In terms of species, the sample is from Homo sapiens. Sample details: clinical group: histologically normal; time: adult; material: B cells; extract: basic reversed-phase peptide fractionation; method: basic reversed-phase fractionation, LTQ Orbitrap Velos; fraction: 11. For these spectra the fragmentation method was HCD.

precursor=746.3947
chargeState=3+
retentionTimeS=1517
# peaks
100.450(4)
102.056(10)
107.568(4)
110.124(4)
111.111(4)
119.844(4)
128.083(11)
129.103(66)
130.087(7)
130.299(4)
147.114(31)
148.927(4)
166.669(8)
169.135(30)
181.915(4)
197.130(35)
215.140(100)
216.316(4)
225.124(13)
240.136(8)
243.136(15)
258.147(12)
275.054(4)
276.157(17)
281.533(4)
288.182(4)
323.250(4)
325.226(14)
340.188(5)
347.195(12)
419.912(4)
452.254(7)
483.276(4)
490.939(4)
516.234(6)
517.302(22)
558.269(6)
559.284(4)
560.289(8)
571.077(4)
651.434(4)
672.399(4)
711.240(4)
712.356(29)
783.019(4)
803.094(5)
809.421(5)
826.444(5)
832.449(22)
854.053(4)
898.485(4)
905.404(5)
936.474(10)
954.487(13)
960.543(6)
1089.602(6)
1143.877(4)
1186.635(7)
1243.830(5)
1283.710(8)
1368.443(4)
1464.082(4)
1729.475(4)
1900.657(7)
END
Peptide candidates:
1. ELPVKEEEPPEKTVDVAAEK, 99%
Modifications: none
Cleavages seen: 10 of 19
Protein match: SAP domain-containing ribonucleoprotein (SARNP, P82979)
Location: 69-88
Organism: Homo sapiens
Peak annotations: 102.056: a1, 129.103: y1-H2O, 130.087: y1-NH3, 147.114: y1, 169.135: internal-PV-CO, 197.130: internal-PV, 215.140: a2, 225.124: b2-H2O, 243.136: b2, 258.147: y2-H2O, 276.157: y2, 325.226: internal-PVK, 340.188: b3, 347.195: y3, 452.254: internal-PPEK, 516.234: internal-KEEE, 517.302: y5, 712.356: internal-PVKEEE, 832.449: y8, 936.474: b8-H2O, 954.487: b8, 960.543: y9, 1186.635: y11